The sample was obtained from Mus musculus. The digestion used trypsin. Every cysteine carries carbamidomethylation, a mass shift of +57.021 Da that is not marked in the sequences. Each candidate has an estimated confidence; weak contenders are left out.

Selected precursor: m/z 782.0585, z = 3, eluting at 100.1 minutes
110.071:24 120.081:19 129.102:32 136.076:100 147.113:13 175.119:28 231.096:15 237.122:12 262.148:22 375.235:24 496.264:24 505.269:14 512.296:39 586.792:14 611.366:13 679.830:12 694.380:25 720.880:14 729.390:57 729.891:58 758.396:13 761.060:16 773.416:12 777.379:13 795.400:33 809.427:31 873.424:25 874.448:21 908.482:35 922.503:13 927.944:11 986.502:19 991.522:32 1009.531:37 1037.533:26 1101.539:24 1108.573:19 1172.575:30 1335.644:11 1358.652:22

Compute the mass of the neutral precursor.
Take the m/z, subtract 1.00728, multiply what remains by 3, and you get 2343.154 Da.

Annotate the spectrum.
136.08	immonium Y
512.30	y4
1009.53	b9
908.48	b8
795.40	b7
991.52	b9-18
809.43	y7-64
1172.58	b10
175.12	y1
1037.53	y9-64
873.42	y7
375.24	y3
110.07	immonium H
496.26	b9-18^2
1101.54	y9
1358.65	b12
262.15	y2
1108.57	y10-64
986.50	y8
586.79	b10^2
505.27	b9^2
777.38	b7-18
758.40	y6
611.37	y5
679.83	b12^2
1335.64	y11

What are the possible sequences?
1. VPRPEDTLTYADLDM[+15.9949]VHLSR	0.99

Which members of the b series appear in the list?
b7, b8, b9, b10 and b12.

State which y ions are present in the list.
y1, y2, y3, y4, y5, y6, y7, y8, y9 and y11.